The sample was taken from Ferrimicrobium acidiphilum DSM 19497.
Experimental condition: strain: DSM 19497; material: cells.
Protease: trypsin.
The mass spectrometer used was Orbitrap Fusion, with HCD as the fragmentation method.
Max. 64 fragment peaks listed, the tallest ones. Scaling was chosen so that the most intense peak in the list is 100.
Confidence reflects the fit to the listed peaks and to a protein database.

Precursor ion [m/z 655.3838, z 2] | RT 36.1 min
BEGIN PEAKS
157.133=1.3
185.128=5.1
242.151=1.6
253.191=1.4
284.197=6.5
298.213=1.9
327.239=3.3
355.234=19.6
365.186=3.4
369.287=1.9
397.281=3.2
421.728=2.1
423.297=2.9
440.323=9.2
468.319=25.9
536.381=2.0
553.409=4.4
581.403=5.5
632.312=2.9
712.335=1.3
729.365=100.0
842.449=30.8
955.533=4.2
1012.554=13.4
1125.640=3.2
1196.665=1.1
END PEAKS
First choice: IALGIIPGGGGTQR, probability 0.99
Share of listed intensity explained: 96%
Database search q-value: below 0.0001
Specificity: one end was not made by the enzyme
Order not fixed by the main ion series: I1-A2, G8-R14
Labelled peaks:
- 632.312: y7
- 729.365: y8
- 365.186: y8^2+
- 842.449: y9
- 421.728: y9^2+
- 955.533: y10
- 1012.554: y11
- 1125.640: y12
- 185.128: b2
- 298.213: b3
- 355.234: b4
- 468.319: b5
- 581.403: b6
- 712.335: y8-NH3
- 157.133: a2
- 327.239: a4
- 440.323: a5
- 553.409: a6
- 242.151: int ALG
- 284.197: int LGI
- 397.281: int LGII